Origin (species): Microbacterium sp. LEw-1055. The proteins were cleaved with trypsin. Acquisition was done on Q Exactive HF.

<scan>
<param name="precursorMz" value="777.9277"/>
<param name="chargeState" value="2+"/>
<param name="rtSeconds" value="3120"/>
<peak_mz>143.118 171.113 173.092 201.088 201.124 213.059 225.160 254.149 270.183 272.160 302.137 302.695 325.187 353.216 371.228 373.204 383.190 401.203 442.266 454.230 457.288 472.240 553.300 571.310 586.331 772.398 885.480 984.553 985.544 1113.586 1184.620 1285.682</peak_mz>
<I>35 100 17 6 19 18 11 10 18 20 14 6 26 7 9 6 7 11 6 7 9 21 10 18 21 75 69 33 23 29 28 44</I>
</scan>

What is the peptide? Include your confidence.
{"VAVTAEVLGEERGPK": "99%"}

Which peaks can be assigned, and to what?
ion	m/z
a2	143.118
b2	171.113
int(TA)	173.092
int(AE)	201.088
int(VT)	201.124
int(AVT-H2O)	254.149
b3	270.183
int(AVT)	272.160
int(TAE)	302.137
b4-H2O	353.216
b4	371.228
int(VTAE)	401.203
b5	442.266
y4	457.288
b6-H2O	553.300
b6	571.310
y5	586.331
y7	772.398
y8	885.480
y9	984.553
y10	1113.586
y11	1184.620
y12	1285.682